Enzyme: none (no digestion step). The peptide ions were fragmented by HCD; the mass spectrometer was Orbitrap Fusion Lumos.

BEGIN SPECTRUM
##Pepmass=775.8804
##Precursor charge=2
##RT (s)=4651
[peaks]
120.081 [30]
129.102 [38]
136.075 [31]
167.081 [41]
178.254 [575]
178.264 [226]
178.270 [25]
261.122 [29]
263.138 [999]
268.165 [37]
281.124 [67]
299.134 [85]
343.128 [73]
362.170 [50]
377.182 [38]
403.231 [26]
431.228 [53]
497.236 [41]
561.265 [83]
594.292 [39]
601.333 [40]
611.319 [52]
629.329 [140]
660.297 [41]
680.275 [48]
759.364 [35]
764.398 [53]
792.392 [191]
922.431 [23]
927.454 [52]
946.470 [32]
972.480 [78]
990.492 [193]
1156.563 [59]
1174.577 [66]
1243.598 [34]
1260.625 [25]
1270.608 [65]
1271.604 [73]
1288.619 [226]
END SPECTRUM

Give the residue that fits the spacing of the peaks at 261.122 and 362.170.
gap=101.048; residue=threonine (T); residue mass=101.048

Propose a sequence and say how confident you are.
YPTPGLYPTPSNPF
Match probability: 99%
Other candidates: none close

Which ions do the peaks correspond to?
263.138: y2, 1288.619: b12, 990.492: b9, 792.392: b7, 629.329: b6, 299.134: internal PSN, 561.265: y5, 972.480: b9-H2O, 1271.604: b12-NH3, 281.124: internal PSN-H2O, 1174.577: b11, 1270.608: b12-H2O, 1156.563: b11-H2O, 764.398: a7, 431.228: internal PGLY, 611.319: b6-H2O, 362.170: b3, 497.236: internal PTPSN, 601.333: a6, 594.292: internal PTPSNP, 377.182: y3, 268.165: internal PGL, 759.364: y7, 136.075: imm Y, 120.081: imm F, 261.122: b2, 1260.625: a12, 922.431: y8

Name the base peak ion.
m/z 263.138 is due to y2, that is, the last 2 residues (PF), charge 1+.

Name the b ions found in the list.
b2, b3, b6, b7, b9, b11 and b12.

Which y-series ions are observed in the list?
y2, y3, y5, y7 and y8.

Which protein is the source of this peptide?
MAPK-interacting and spindle-stabilizing protein-like (MAPK1IP1L, Q8NDC0), residues 212 to 225.